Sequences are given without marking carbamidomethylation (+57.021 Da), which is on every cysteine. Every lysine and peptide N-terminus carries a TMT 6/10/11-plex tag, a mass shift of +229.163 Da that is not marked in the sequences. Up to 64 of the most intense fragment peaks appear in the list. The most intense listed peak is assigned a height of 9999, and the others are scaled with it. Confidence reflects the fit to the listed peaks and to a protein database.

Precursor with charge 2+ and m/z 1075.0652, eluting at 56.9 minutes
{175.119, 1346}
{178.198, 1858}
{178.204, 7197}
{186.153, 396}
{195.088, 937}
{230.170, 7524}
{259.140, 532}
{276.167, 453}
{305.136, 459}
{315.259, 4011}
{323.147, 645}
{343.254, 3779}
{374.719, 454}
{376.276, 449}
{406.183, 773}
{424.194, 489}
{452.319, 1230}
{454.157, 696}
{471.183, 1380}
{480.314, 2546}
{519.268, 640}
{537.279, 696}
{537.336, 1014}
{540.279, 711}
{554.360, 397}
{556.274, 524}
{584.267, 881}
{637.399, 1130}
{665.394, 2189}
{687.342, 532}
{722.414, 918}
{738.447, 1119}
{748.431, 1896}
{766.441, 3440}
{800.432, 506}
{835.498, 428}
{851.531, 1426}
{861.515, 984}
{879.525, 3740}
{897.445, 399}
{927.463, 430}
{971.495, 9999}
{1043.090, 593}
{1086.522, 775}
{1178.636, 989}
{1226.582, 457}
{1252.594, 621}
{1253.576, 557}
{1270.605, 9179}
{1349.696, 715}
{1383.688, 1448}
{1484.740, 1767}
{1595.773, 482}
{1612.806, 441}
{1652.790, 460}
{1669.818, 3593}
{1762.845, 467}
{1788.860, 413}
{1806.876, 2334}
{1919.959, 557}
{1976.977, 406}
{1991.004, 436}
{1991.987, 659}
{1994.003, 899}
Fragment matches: y1 = 175.12, y2 = 276.17, y4 = 540.28, y5 = 687.34, y6 = 800.43, y8 = 971.50, y9 = 1086.52, y11 = 1270.61, y12 = 1383.69, y13 = 1484.74, y14 = 1612.81, y15 = 1669.82, y16 = 1806.88, b1 = 343.25, b2 = 480.31, b3 = 537.34, b4 = 665.39, b5 = 766.44, b6 = 879.53, b9 = 1178.64, b11 = 1349.70, y2-NH3 = 259.14, y7-NH3 = 897.45, y11-H2O = 1252.59, y11-NH3 = 1253.58, y14-NH3 = 1595.77, y15-NH3 = 1652.79, y16-H2O = 1788.86, b5-H2O = 748.43, b6-H2O = 861.52, a1 = 315.26, a2 = 452.32, a4 = 637.40, a5 = 738.45, a6 = 851.53, internal HG = 195.09, internal HGQ = 323.15, internal HGQT = 424.19, internal PSDGN = 471.18, internal PSDGNI = 584.27, tag ion = 230.17
Rank 1: IHGQTIPSDGNIFTYTR 99%
Molecular formula: C93[13C]4H150N25[15N]O29
Theoretical neutral mass: 2148.1167 Da
Precursor error: -0.4 ppm
Explained intensity: 79%
Bond coverage: 13 of 16
From protein: Aldehyde dehydrogenase, cytosolic 1 (Aldh1a7, O35945)
Measured neutral mass: 2148.116 Da

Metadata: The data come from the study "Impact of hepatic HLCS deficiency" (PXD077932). Species sampled: Mus musculus. Recorded for this sample: run type: fraction series; material: liver; genotype: Hlcs floxed; time: 24 h fasted; tmt mix: eGFP-injected control and iCre-injected Hlcs liver knockout; fraction: 5. The proteins were cleaved with trypsin. Instrument: Orbitrap Fusion Lumos (fragmentation by HCD).